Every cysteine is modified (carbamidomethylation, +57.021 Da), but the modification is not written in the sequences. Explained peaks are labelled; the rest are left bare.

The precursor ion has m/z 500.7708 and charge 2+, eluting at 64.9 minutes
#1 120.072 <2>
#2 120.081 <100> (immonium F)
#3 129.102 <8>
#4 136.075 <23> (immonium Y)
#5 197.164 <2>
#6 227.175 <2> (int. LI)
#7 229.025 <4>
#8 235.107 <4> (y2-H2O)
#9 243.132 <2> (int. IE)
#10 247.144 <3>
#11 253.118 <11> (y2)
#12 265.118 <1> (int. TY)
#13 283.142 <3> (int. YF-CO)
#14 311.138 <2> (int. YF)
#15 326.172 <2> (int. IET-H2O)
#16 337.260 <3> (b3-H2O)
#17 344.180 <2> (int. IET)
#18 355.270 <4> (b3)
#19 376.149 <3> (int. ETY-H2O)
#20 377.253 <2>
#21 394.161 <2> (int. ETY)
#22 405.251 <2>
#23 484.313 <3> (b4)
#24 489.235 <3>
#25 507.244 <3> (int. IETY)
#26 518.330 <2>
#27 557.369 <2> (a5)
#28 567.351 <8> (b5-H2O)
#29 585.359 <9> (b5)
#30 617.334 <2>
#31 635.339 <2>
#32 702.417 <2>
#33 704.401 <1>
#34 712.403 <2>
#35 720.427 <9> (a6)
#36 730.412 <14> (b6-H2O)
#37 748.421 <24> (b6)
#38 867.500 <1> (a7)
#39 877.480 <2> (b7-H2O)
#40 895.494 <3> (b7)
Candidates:
- KLIETYFS [near certain]
PTMs: none; Elemental formula: C48H73N9O14; Theoretical neutral mass: 999.5277 Da; Precursor mass error: -0.6 ppm; From protein: Myelin proteolipid protein (PLP1, P60201); Position in protein: 45-52; Neutral mass: 999.527 Da

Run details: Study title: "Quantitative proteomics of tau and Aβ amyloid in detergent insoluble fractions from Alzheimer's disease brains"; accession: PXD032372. The sample material stems from Homo sapiens. Recorded for this sample: material: frontal cortex; clinical group: Alzheimer's disease. Proteolytic enzyme: Lys-N. Peptides were fragmented with HCD and the spectra were recorded on Orbitrap Eclipse.